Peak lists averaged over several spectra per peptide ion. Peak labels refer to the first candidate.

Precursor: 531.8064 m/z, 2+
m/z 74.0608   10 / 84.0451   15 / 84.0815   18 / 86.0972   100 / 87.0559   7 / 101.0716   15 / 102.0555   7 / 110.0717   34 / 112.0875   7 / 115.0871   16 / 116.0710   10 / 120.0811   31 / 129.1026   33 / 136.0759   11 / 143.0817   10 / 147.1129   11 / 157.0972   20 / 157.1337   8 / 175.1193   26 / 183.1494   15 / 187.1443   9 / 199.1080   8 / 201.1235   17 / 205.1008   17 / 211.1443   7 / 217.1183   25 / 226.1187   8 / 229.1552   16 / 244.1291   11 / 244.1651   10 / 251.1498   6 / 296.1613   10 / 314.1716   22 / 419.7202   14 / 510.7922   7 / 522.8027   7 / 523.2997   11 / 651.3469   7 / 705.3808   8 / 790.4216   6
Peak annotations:
m/z 175.12: y1 +R
m/z 651.35: y5
m/z 143.08: b2 +AA
m/z 790.42: y6-NH3
m/z 115.09: a2
m/z 522.80: prec-H2O^2
m/z 523.30: prec-NH3^2
m/z 84.05: E-H2O immonium
m/z 86.10: L/I immonium
m/z 102.06: E immonium
m/z 112.09: R-NH3 immonium
m/z 120.08: F immonium
Rank 1: AAIREFLSR
Reliability: probable
Modifications: none | Calculated mass: 1061.5982 Da | Backbone bonds with an ion: 3 of 8

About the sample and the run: The sample under study is from Escherichia coli. How were the ions fragmented? By HCD.